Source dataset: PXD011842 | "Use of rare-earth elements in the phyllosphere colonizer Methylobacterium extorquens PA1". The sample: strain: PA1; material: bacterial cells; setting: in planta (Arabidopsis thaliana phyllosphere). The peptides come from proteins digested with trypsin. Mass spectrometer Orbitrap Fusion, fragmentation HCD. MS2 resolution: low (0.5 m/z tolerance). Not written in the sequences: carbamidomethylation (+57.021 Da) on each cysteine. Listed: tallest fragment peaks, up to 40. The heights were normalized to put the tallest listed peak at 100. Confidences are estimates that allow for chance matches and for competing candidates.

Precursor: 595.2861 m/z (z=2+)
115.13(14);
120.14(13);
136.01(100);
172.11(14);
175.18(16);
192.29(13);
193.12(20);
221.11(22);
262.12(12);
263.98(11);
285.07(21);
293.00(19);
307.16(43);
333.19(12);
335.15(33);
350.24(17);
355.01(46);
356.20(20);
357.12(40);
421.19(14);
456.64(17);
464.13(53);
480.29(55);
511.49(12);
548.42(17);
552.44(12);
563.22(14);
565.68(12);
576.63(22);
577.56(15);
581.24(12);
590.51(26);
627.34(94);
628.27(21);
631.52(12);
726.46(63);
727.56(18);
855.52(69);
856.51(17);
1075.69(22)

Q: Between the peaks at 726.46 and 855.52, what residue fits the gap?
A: A residue mass of 129.04, that of glutamate (E), matches the observed gap of 129.06.

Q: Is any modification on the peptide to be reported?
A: The answer is yes: carbamylation on the N-terminus.

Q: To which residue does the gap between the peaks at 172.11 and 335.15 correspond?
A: The interval measures 163.04 and matches tyrosine (Y), residue mass 163.06.

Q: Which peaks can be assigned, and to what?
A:
175.18: y1+
262.12: y2+
333.19: y3+
480.29: y4+
627.34: y5+
726.46: y6+
855.52: y7+
1075.69: y9+
115.13: b1+
172.11: b2+
335.15: b3+
464.13: b4+
563.22: b5+
307.16: a3+
120.14: immonium F
136.01: immonium Y
628.27: y5+ 13C
727.56: y6+ 13C
856.51: y7+ 13C

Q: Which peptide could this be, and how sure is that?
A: [+43.0058]-AGYEVFFASR (confidence 0.90)

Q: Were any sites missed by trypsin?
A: Count: 0.